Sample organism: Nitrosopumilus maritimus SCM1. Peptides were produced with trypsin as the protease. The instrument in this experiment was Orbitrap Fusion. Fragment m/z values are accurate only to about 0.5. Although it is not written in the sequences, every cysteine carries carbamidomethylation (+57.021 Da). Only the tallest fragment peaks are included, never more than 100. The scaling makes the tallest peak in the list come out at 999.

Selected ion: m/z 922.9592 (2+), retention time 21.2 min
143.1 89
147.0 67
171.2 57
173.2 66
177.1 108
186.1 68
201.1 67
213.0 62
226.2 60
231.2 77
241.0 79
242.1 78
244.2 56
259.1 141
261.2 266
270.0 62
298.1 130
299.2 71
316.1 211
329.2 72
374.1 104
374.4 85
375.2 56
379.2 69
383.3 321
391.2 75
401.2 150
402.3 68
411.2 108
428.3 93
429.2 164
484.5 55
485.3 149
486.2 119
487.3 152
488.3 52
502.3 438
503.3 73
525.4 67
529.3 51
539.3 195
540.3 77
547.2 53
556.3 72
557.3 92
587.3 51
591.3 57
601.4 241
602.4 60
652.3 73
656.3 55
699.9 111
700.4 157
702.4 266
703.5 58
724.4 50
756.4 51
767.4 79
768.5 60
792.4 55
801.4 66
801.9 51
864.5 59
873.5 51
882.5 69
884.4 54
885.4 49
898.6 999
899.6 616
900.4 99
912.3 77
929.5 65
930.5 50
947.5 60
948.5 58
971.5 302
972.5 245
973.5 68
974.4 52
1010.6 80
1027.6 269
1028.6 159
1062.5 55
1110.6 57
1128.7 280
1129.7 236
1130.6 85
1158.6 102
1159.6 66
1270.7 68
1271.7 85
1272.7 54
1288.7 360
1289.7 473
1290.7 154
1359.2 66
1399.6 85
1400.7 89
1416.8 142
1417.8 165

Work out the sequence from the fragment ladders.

For the precursor at m/z 922.9592 in charge state 2+, the neutral mass is 1843.904 Da.

For the y series, read from the C-terminus and start from water plus a proton (19.018):
y1 147.0: +128.0 = K/Q
y2 261.2: +114.2 = N
y3 374.4: +113.2 = L/I
y4 502.3: +127.9 = K/Q
y5 601.4: +99.1 = V
y6 702.4: +101.0 = T
y8 898.6: +196.2 = a gap that fits P + V (order open)
y9 1027.6: +129.0 = E
y10 1128.7: +101.1 = T
y11 1288.7: +160.0 = C(+57.02)
y12 1416.8: +128.1 = K/Q
MH+ - last y ion: 428.1 = a gap, not read here

For the b series, read from the N-terminus and start from a proton (1.007):
b2 259.1: +258.1 = perhaps E + E
b3 316.1: +57.0 = G
b4 429.2: +113.1 = L/I
b5 557.3: +128.1 = K/Q
b(n) 947.5: +390.2 = a gap, not read here

Putting the steps together: (258.1 Da)GL(K/Q)CTE(196.2 Da)TV(K/Q)LN(K/Q). This is not a full sequence. L is written for L/I.

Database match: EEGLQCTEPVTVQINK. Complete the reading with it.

258.1: EE, 258.085 by calculation
196.2: PV, 196.121 by calculation
Whole peptide: calculated 1843.899 Da, measured 1843.904.

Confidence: very high, 99%
Peak identities:
147.0  y(1)
231.2  a(2)
241.0  b(2)-H2O
244.2  y(2)-NH3
259.1  b(2)
261.2  y(2)
298.1  b(3)-H2O
316.1  b(3)
374.4  y(3)
401.2  a(4)
411.2  b(4)-H2O
429.2  b(4)
485.3  y(4)-NH3
502.3  y(4)
503.3  y(4) 13C
529.3  a(5)
539.3  b(5)-H2O
557.3  b(5)
601.4  y(5)
602.4  y(5) 13C
699.9  y(12)-H2O 2+
700.4  b(6)-NH3
702.4  y(6)
703.5  y(6) 13C
898.6  y(8)
899.6  y(8) 13C
929.5  b(8)-H2O
947.5  b(8)
1010.6  y(9)-NH3
1027.6  y(9)
1028.6  y(9) 13C
1110.6  y(10)-H2O
1128.7  y(10)
1129.7  y(10) 13C
1270.7  y(11)-H2O
1271.7  y(11)-NH3
1272.7  y(11)-NH3 13C
1288.7  y(11)
1399.6  y(12)-NH3
1400.7  y(12)-NH3 13C
1416.8  y(12)